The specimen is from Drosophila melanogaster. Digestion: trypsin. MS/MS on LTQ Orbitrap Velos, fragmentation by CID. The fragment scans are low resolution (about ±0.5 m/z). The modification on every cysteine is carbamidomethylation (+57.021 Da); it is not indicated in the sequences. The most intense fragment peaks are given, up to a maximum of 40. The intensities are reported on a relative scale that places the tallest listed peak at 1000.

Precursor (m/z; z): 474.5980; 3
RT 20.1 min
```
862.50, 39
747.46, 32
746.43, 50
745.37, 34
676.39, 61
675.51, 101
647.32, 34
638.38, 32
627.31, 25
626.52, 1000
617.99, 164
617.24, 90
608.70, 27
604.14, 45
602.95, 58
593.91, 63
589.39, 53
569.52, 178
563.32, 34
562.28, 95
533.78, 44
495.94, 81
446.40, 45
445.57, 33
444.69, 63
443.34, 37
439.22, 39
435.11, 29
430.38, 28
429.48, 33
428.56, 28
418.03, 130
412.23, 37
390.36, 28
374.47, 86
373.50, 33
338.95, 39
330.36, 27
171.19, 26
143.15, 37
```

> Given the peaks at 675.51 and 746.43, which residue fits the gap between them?
Observed difference: 70.92. Matching residue: alanine (A). Residue mass: 71.04.

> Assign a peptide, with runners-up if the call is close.
AVNFKDASGGKVTK
Probability: 99%

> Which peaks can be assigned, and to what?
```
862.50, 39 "y9"
747.46, 32 "none"
746.43, 50 "b7"
745.37, 34 "none"
676.39, 61 "none"
675.51, 101 "b6"
647.32, 34 "none"
638.38, 32 "b13++"
627.31, 25 "none"
626.52, 1000 "y12++"
617.99, 164 "none"
617.24, 90 "y12-H2O++"
608.70, 27 "none"
604.14, 45 "none"
602.95, 58 "none"
593.91, 63 "none"
589.39, 53 "y6"
569.52, 178 "y11++"
563.32, 34 "none"
562.28, 95 "none"
533.78, 44 "none"
495.94, 81 "y10++"
446.40, 45 "none"
445.57, 33 "none"
444.69, 63 "none"
443.34, 37 "none"
439.22, 39 "none"
435.11, 29 "none"
430.38, 28 "none"
429.48, 33 "none"
428.56, 28 "none"
418.03, 130 "y12+++"
412.23, 37 "none"
390.36, 28 "none"
374.47, 86 "y8++"
373.50, 33 "none"
338.95, 39 "y7++"
330.36, 27 "none"
171.19, 26 "b2"
143.15, 37 "none"
```

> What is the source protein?
Elongation factor 1-alpha 1 (eEF1alpha1, P08736), residues 440 to 453.